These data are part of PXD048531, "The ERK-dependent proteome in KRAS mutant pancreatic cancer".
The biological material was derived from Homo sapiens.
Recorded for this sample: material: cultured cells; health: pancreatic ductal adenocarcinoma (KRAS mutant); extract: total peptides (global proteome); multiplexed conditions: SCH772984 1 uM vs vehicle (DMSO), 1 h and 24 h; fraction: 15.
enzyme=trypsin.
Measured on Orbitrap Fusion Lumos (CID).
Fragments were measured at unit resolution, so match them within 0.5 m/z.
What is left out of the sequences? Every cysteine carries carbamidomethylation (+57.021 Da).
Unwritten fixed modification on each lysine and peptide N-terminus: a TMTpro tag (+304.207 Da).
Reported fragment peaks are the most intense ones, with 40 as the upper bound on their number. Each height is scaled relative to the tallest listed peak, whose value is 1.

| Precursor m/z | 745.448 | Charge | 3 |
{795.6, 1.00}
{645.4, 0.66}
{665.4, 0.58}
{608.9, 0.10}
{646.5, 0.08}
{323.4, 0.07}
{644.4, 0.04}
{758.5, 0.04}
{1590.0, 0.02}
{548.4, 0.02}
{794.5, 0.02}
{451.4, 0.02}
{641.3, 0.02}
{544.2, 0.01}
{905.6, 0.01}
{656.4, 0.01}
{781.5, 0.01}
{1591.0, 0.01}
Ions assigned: 451.4 (y1), 548.4 (y2), 645.4 (y3), 323.4 (y3(2+)), 758.5 (y4), 905.6 (y5), 608.9 (b9(2+)), 665.4 (b10(2+)), 1590.0 (b12), 795.6 (b12(2+)), 646.5 (y3 isotope), 1591.0 (b12 isotope)
Best match: TSVPVLDAELFIPPK
Assignment confidence: 90%
Modified residues: only the fixed ones | Calculated monoisotopic mass: 2233.3219 Da | Share of listed intensity explained: 96% | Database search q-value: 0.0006 | Protein: Elongator complex protein 1 (ELP1, O95163) | Taxon: Homo sapiens | Observed mass: 2233.322 Da | Order not fixed by the main ion series: T1-E9